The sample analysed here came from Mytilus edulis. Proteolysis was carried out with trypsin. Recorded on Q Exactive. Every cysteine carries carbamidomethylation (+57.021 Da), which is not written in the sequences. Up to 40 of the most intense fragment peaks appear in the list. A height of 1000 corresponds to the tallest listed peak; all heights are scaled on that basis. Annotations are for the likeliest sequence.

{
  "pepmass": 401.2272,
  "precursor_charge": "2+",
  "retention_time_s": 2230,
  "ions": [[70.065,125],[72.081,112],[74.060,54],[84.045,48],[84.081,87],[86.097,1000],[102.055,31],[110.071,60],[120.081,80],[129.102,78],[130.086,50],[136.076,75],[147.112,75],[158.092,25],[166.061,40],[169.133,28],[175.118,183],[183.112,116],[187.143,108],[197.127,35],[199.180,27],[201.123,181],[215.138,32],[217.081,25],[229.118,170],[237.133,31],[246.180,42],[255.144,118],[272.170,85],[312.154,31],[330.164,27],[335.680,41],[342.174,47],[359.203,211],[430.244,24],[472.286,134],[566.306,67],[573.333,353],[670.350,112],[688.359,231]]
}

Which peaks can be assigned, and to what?
70.07 immonium P
74.06 immonium T
86.10 immonium L/I
158.09 y_1-NH3
175.12 y_1
187.14 internal-TL-CO
197.13 internal-TL-H2O
201.12 a_2
215.14 internal-TL
217.08 internal-DT
229.12 b_2
255.14 y_2-NH3
272.17 y_2
312.15 b_3-H2O
330.16 b_3
335.68 y_6-H2O++
342.17 y_3-NH3
359.20 y_3
472.29 y_4
573.33 y_5
670.35 y_6-H2O
688.36 y_6

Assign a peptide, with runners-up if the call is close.
LDTLSPR
Confidence: 0.99

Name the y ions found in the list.
y1, y2, y3, y4, y5 and y6.

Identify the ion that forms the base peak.
The annotation at m/z 86.097 is immonium L/I, which stands for the immonium ion of leucine or isoleucine.

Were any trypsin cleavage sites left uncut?
Zero missed sites.